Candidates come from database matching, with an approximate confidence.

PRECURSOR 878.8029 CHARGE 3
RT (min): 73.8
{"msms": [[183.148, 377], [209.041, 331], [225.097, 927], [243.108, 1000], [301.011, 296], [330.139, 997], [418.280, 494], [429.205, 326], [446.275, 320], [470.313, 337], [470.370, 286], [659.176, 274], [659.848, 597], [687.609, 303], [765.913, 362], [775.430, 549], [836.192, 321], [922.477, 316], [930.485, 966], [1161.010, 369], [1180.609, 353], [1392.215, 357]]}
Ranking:
- KFAVSLEPPGGRPQPTGPLYLVSHS (60%)
Measured neutral mass: 2633.387 Da
Fragment annotation: [(225.097, "y2-H2O"), (243.108, "y2"), (330.139, "y3"), (418.280, "a4"), (429.205, "y4"), (446.275, "b4"), (775.430, "b7"), (930.485, "y18(2+)")]

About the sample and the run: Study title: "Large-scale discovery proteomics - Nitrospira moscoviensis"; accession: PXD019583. Organism: Nitrospira moscoviensis. Sample conditions: run type: fraction series; strain: M-1; genome: NZ_CP011801.1; material: cells; medium: NOB mineral salts medium with nitrite; setting: membrane bioreactor, steady state; extract: soluble protein fraction, high pH reversed-phase fractionated; fraction: high pH fraction 7. Digestion enzyme: trypsin. Mass spectrometer used: Q Exactive.